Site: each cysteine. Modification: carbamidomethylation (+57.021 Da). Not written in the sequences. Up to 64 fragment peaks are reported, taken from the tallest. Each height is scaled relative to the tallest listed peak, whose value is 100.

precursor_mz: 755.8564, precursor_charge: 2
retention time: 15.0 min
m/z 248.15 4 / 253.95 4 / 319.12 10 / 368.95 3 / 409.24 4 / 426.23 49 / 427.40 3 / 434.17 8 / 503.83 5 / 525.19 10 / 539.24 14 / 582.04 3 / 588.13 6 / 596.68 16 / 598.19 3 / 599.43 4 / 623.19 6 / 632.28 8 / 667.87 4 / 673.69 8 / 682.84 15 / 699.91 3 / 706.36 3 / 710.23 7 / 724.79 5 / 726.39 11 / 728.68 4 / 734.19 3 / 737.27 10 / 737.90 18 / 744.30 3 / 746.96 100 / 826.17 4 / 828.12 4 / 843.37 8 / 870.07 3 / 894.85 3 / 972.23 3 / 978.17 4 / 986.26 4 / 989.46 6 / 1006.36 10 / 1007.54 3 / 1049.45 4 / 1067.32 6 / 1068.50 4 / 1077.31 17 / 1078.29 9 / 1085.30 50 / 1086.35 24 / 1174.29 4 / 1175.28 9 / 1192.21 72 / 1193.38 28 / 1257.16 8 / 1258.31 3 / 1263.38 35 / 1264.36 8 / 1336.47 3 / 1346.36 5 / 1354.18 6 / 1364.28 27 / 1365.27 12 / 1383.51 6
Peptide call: RPGDVGTCYADATK
Certainty: firm, 99%
Modifications: only the fixed ones
Theoretical neutral mass: 1509.6882 Da
Mass error: +6.7 ppm
Matched intensity: 81%
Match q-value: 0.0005
Protein match: UDP-glucose 4-epimerase (C8U37_102143, A0A2T5IQG9)
Protein positions: 291-304
Taxon: Trichococcus patagoniensis
Residues whose order the peaks leave open: R1-P2, G3-D4
Peaks accounted for: 248.15 is y2 | 253.95 is b2 | 319.12 is y3 | 409.24 is b4-NH3 | 426.23 is b4 | 427.40 is b4 M+1 | 434.17 is y4 | 525.19 is b5 | 539.24 is b10²⁺ | 582.04 is b6 | 596.68 is b11²⁺ | 632.28 is b12²⁺ | 682.84 is b13²⁺ | 746.96 is prec-H2O²⁺ | 826.17 is b8-NH3 | 828.12 is y7 | 843.37 is b8 | 986.26 is y9 | 1006.36 is b9 | 1007.54 is b9 M+1 | 1067.32 is y10-H2O | 1068.50 is y10-H2O M+1 | 1077.31 is b10 | 1078.29 is b10 M+1 | 1085.30 is y10 | 1086.35 is y10 M+1 | 1174.29 is b11-H2O | 1175.28 is b11-NH3 | 1192.21 is b11 | 1193.38 is b11 M+1 | 1257.16 is y12 | 1258.31 is y12 M+1 | 1263.38 is b12 | 1264.36 is b12 M+1 | 1346.36 is b13-H2O | 1364.28 is b13 | 1365.27 is b13 M+1

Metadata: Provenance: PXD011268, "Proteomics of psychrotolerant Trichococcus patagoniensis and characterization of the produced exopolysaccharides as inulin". The sample was sourced from Trichococcus patagoniensis. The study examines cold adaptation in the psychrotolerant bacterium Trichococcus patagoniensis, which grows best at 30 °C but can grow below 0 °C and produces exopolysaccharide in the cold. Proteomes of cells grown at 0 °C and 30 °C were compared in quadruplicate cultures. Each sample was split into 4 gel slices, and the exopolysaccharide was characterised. The sample: strain: DSM 18806T; material: cells; treatment: growth at 0 °C; extract: French press lysate, in-gel tryptic digest; fraction: gel slice c. Cleaved with trypsin. Spectra were acquired by CID fragmentation; the instrument was LTQ Orbitrap. Low-resolution MS/MS; allow 0.5 m/z on fragment masses.